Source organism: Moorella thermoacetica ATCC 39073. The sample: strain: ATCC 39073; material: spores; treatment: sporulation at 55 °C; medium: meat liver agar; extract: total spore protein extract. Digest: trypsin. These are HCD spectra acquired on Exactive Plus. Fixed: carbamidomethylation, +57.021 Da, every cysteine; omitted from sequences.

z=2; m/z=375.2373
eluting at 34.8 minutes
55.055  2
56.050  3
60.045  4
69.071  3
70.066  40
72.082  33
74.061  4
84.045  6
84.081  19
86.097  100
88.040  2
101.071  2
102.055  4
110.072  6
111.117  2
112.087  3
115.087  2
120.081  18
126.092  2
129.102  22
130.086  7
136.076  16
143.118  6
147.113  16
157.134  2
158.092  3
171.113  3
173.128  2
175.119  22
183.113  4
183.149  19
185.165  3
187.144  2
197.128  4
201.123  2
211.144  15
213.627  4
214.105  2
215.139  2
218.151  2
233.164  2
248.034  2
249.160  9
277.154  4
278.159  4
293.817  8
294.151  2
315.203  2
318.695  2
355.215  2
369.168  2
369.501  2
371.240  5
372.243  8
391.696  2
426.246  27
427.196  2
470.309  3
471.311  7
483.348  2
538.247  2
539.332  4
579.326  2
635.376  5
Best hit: LPLPGPR, very likely
PTMs: none
Formula: C35H60N10O8
Mass error: +0.7 ppm
Intensity explained: 46%
Cleavages seen: 4 of 6
Fragment annotation: 70.07 = immonium P | 86.10 = immonium L/I | 112.09 = immonium R-NH3 | 158.09 = y(1)-NH3 | 175.12 = y(1) | 183.15 = a(2) | 211.14 = b(2) | 213.63 = y(4) 2+ | 318.70 = y(6) 2+ | 426.25 = y(4) | 539.33 = y(5)